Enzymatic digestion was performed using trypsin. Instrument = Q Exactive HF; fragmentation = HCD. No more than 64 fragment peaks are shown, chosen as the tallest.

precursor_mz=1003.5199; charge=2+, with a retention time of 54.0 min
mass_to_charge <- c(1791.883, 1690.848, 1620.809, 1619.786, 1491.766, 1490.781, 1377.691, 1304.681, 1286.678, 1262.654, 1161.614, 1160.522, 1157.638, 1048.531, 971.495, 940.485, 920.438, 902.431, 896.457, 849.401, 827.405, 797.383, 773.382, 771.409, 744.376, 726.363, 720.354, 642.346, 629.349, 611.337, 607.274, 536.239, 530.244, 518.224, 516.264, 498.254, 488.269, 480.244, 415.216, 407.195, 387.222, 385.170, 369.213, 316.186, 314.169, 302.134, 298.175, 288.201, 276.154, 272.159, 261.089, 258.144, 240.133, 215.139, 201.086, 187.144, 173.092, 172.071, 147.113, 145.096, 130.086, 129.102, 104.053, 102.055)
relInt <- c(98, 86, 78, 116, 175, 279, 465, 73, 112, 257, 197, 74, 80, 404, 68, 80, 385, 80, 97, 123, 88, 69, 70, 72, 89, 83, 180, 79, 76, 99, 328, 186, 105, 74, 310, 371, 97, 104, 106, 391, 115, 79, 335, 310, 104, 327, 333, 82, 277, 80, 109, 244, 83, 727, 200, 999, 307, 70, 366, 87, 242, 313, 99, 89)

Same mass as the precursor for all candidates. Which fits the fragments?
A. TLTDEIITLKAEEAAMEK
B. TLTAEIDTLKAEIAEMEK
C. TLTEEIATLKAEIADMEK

Choose B, TLTAEIDTLKAEIAEMEK.

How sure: confident, 99%
Fragment assignments: 102.055 -> imm E; 104.053 -> imm M; 129.102 -> y1-H2O; 130.086 -> y1-NH3; 145.096 -> internal-TA-CO; 147.113 -> y1; 173.092 -> internal-TA; 187.144 -> a2; 201.086 -> internal-AE; 215.139 -> b2; 258.144 -> y2-H2O; 261.089 -> internal-EM; 276.154 -> y2; 298.175 -> b3-H2O; 302.134 -> internal-TAE; 314.169 -> internal-AEI; 316.186 -> b3; 369.213 -> b4-H2O; 387.222 -> b4; 407.195 -> y3; 415.216 -> internal-LTAE; 488.269 -> a5; 498.254 -> b5-H2O; 516.264 -> b5; 518.224 -> y4-H2O; 536.239 -> y4; 607.274 -> y5; 611.337 -> b6-H2O; 629.349 -> b6; 720.354 -> y6; 726.363 -> b7-H2O; 744.376 -> b7; 827.405 -> b8-H2O; 849.401 -> y7; 896.457 -> y16 2+; 902.431 -> y8-H2O; 920.438 -> y8; 1048.531 -> y9; 1157.638 -> b11; 1161.614 -> y10; 1262.654 -> y11; 1286.678 -> b12; 1377.691 -> y12; 1490.781 -> y13; 1690.848 -> y15; 1791.883 -> y16